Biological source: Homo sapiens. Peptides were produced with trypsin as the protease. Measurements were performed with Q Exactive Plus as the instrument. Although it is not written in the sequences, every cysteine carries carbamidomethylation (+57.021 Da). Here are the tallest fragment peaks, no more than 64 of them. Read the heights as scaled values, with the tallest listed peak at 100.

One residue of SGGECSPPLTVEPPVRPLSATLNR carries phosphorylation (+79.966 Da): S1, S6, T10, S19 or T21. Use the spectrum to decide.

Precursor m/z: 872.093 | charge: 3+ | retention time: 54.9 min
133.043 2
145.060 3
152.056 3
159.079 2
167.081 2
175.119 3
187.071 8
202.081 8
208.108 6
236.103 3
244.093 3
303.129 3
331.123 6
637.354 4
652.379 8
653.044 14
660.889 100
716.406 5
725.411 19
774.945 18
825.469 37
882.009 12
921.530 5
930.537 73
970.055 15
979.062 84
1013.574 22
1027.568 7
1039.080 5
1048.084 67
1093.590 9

Placement on S6 fits y15 2+ at 825.469, y17 2+ at 930.537 and y18 2+ at 979.062; placement on T10 does not. b2 at 145.060, b3 at 202.081 and b4 at 331.123 can be explained by S6 but not by S1. S6 accounts for y12 2+ at 660.889, y17 2+ at 930.537 and y18 2+ at 979.062, which S19 cannot do. Localized to S6: SGGECS(+79.97)PPLTVEPPVRPLSATLNR.

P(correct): 99%
Fragment annotation: y1 = 175.12 | y12 2+ = 660.89 | y13 2+ = 725.41 | y14 2+ = 774.95 | y15 2+ = 825.47 | y16 2+ = 882.01 | y17 2+ = 930.54 | y18 2+ = 979.06 | b2 = 145.06 | b3 = 202.08 | b4 = 331.12 | y12-NH3 2+ = 652.38 | y13-H2O 2+ = 716.41 | y17-H2O 2+ = 921.53 | y18-H2O 2+ = 970.06 | y19-H3PO4 2+ = 1013.57 | y20-H3PO4 2+ = 1093.59 | a4 = 303.13 | int GE = 187.07 | int GGE = 244.09 | int PPLTVE = 637.35 | immonium C(cam) = 133.04